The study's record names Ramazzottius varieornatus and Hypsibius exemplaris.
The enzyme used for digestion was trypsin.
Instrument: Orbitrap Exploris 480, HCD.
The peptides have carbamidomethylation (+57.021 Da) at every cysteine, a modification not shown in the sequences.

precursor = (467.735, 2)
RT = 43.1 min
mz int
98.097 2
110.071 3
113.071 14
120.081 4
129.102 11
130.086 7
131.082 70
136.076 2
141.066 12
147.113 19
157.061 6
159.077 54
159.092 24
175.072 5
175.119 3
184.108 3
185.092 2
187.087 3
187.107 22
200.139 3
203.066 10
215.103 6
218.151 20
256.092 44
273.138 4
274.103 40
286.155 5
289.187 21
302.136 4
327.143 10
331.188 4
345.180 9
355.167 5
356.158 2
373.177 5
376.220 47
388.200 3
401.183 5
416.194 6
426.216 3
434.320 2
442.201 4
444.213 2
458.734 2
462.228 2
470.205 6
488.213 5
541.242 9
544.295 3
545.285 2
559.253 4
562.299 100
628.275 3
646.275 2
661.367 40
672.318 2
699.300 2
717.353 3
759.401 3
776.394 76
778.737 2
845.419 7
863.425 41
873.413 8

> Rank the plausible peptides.
- ASDVWSAAK - 0.99

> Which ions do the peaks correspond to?
129.102 is y1-H2O, 130.086 is y1-NH3, 131.082 is a2, 141.066 is b2-H2O, 147.113 is y1, 159.077 is b2, 159.092 is immonium W, 175.072 is internal SD-CO, 187.107 is internal DV-CO, 200.139 is y2-H2O, 203.066 is internal SD, 215.103 is internal DV, 218.151 is y2, 256.092 is b3-H2O, 273.138 is y5-NH3²⁺, 274.103 is b3, 286.155 is internal VW, 289.187 is y3, 302.136 is internal SDV, 331.188 is y6²⁺, 376.220 is y4, 401.183 is internal DVW, 416.194 is internal WSAA, 458.734 is parent-H2O²⁺, 488.213 is internal SDVW, 541.242 is b5-H2O, 559.253 is b5, 562.299 is y5, 628.275 is b6-H2O, 661.367 is y6, 776.394 is y7, 845.419 is y8-H2O, 863.425 is y8

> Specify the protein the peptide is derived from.
Group 3 late-embryogenesis abundant protein, mitochondrial (RvLEAM, A0A0E4AVP3, Ramazzottius varieornatus), residues 191 to 199.

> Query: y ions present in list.
y1, y2, y3, y4, y5, y6, y7 and y8.